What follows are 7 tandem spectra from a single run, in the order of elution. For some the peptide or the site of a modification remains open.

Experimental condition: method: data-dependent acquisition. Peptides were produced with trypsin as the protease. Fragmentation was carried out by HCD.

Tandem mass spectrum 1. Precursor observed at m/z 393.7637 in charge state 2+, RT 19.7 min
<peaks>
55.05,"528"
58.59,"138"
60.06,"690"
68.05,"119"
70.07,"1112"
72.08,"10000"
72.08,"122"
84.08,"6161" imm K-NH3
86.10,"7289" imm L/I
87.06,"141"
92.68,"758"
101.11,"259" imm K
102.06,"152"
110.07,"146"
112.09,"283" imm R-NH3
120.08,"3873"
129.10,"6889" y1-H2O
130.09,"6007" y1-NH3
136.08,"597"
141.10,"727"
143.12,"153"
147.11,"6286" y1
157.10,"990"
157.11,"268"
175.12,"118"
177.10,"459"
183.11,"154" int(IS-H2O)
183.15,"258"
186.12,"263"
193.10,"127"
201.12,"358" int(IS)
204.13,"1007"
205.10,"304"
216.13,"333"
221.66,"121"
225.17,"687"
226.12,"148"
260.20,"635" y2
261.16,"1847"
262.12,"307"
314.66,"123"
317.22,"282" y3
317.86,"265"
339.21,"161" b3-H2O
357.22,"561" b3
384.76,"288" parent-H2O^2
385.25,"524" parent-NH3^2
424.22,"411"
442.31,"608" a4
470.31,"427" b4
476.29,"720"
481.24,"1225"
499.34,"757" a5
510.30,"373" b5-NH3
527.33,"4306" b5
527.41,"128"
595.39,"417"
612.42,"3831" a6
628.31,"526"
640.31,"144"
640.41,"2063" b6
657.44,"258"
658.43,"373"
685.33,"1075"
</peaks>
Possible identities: {"RISLGIK": "45%", "RISLGLK": "45%"}
Mass alone cannot separate the I and L versions.

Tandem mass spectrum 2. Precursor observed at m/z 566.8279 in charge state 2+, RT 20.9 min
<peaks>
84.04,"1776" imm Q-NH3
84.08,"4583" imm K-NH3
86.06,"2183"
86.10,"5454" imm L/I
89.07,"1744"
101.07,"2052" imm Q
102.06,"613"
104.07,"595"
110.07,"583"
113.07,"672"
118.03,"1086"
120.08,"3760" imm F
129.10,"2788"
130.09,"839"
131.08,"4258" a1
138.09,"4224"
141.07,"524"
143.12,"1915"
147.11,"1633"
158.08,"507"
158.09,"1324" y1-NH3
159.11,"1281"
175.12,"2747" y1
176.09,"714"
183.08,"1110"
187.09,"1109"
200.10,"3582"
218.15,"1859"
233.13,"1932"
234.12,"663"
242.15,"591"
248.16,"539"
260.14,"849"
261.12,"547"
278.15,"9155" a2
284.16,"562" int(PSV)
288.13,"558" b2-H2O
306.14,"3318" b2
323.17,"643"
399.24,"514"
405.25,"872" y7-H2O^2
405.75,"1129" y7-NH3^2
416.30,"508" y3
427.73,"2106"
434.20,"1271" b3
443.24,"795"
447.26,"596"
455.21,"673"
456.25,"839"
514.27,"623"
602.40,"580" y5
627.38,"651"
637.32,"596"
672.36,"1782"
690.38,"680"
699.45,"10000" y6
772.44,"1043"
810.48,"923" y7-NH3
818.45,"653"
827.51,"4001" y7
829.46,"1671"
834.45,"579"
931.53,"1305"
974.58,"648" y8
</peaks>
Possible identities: {"[+57.0215]-TFQPSVLKR": "80%"}

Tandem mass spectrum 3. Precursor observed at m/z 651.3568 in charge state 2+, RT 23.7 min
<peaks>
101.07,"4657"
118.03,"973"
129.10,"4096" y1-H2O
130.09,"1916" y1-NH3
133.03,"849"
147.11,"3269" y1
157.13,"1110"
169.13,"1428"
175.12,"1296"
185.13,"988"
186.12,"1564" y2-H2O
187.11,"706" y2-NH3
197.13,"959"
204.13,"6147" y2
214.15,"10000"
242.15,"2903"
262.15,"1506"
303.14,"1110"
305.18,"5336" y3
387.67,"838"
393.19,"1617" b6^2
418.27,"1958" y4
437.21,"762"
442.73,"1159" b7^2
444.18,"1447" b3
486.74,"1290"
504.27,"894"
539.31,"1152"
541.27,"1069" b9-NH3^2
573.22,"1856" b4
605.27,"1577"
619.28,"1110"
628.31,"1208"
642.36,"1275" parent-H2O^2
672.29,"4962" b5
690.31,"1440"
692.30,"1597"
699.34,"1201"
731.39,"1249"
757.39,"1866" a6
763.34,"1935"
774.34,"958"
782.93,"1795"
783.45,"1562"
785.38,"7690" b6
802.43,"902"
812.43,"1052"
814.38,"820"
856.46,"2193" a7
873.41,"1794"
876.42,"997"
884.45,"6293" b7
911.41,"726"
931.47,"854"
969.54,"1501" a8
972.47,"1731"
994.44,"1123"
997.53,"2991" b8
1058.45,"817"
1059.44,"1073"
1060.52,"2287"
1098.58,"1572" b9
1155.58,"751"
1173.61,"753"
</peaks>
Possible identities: {"RD[+57.0215]DEVIVLTGK": "25%", "[+57.0215]-RDDEVIVLTGK": "20%", "RDD[+57.0215]EVIVLTGK": "20%"}
Same sequence; the site is what is uncertain.

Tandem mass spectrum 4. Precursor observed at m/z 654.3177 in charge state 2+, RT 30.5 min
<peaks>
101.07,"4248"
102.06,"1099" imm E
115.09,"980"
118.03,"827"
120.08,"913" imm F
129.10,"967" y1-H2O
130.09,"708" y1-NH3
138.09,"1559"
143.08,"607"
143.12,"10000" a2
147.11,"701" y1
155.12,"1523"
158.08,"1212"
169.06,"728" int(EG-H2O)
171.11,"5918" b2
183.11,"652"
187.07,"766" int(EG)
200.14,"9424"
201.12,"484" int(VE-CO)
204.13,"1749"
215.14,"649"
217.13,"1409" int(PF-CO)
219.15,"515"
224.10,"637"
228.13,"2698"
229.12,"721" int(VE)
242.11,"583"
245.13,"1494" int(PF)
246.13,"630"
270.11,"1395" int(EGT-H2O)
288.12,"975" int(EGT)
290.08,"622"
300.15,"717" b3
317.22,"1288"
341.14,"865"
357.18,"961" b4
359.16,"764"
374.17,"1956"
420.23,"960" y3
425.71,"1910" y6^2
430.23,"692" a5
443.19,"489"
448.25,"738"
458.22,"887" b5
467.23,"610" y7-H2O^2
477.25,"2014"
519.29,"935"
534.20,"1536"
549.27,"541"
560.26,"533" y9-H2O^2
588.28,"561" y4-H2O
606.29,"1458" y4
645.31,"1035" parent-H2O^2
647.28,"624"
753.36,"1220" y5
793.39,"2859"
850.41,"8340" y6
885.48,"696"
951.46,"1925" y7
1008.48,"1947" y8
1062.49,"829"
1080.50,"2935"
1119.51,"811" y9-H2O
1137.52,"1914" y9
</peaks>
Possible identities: {"AVEGTPFE[+57.0215]C[+57.0215]LK": "35%", "AVEGTPFEC[+57.0215]LK[+57.0215]": "10%"}
Same sequence; the site is what is uncertain.

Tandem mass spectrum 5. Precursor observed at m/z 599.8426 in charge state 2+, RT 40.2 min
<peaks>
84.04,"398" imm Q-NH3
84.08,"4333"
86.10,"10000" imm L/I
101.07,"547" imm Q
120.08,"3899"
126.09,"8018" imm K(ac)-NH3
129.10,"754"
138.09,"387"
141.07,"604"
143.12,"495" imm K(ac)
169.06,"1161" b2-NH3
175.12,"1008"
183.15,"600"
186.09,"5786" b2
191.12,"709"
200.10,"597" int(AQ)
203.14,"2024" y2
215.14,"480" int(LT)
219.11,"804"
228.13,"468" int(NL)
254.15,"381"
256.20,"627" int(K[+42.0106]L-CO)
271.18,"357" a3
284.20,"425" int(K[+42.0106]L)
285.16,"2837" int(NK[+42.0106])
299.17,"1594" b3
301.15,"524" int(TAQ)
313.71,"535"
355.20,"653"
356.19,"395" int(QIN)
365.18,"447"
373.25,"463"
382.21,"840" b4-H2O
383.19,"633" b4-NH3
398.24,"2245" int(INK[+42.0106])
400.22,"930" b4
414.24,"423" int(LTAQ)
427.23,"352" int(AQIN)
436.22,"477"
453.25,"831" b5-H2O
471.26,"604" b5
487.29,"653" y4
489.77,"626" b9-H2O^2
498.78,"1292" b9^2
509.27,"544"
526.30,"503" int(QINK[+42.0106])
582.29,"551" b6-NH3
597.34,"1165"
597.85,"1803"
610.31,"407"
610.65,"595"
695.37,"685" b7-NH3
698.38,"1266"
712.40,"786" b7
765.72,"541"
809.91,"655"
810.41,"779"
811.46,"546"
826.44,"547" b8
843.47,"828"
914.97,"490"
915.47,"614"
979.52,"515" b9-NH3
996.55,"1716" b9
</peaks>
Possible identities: {"ANLTAQINK[+42.0106]LA": "90%"}
Chemical formula: C52H91N15O17
Calculated monoisotopic mass: 1197.6717 Da
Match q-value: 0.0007
Order not fixed by the main ion series: A1-N2, Q6-I7, L10-A11

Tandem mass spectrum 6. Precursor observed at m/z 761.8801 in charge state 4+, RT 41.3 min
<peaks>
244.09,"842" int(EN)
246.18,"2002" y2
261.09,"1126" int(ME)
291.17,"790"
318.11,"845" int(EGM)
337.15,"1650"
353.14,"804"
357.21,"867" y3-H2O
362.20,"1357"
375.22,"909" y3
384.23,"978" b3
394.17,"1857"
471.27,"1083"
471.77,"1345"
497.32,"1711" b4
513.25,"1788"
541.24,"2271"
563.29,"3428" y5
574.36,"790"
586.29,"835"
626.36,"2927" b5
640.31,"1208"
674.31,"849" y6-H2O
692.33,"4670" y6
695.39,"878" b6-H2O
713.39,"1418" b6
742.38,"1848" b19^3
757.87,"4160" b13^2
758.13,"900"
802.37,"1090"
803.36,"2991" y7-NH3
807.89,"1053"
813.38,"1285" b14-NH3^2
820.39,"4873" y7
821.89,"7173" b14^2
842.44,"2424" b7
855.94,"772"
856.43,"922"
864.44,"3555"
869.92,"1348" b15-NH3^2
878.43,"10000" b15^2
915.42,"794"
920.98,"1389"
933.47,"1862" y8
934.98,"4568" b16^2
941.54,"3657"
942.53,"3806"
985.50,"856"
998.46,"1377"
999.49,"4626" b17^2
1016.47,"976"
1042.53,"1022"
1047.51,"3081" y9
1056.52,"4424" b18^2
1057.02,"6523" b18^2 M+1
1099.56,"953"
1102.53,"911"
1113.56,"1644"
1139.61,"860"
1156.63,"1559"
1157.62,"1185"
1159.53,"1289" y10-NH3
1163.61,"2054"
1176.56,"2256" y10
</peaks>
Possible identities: {"[+57.0215]-RAVIESENSAERDQLLENLQEGMEVK": "60%"}

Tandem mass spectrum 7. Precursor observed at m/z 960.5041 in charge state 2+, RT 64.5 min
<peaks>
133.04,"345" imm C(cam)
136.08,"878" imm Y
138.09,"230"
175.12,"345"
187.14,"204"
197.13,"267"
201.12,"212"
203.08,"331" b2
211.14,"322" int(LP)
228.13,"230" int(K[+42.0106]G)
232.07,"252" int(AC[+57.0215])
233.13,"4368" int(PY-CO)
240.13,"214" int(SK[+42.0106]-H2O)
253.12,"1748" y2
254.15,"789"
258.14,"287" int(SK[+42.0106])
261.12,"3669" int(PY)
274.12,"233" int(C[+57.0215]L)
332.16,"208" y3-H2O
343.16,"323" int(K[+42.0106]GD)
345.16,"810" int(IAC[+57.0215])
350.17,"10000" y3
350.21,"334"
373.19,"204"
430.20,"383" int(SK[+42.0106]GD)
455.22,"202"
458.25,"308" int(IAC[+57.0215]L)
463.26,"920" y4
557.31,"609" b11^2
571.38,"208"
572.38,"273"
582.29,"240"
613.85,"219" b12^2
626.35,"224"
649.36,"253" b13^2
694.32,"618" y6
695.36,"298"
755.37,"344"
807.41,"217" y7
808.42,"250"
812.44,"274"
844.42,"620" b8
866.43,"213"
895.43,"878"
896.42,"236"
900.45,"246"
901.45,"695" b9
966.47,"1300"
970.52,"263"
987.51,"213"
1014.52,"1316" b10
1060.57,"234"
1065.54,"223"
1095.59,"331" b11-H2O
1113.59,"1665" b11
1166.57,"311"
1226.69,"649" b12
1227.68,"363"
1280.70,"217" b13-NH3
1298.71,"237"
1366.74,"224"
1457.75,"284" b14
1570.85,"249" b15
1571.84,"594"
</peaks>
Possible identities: {"AMVSK[+42.0106]GDLGLVIAC[+57.0215]LPYA": "75%"}